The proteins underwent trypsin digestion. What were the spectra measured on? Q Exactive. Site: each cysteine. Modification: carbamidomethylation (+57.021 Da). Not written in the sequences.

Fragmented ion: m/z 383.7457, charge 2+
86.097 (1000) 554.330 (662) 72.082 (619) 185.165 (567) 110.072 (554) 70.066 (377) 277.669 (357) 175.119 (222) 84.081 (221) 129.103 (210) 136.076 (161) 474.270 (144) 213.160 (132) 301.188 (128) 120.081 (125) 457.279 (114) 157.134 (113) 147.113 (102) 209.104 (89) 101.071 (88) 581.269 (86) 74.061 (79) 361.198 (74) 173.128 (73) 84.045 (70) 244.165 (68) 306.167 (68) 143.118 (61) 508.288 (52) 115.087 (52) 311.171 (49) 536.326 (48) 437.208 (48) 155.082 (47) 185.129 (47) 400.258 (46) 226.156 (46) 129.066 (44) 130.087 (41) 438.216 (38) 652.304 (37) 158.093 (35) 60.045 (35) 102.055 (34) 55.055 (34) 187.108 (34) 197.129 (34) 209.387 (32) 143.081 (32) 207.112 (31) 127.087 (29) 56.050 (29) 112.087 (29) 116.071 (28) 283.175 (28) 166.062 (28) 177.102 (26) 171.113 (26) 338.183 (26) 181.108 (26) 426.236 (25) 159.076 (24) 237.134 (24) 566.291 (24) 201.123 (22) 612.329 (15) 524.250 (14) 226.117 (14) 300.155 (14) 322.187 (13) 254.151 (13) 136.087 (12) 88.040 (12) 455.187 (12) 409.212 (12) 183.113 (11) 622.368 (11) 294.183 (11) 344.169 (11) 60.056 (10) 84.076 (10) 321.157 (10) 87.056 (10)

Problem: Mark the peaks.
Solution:
mz,ion
86.097,immonium L/I
554.330,y6
72.082,immonium V
185.165,a2
70.066,immonium P
277.669,y6^2+
84.081,immonium K-NH3
129.103,y1-H2O
213.160,b2
301.188,y3
457.279,y5
147.113,y1
244.165,y2
311.171,internal PGVG
155.082,internal PG
400.258,y4
226.156,y2-H2O
130.087,y1-NH3
127.087,internal PG-CO
283.175,y3-H2O
254.151,internal PGV

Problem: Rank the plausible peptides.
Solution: VLPGVGPK (0.99)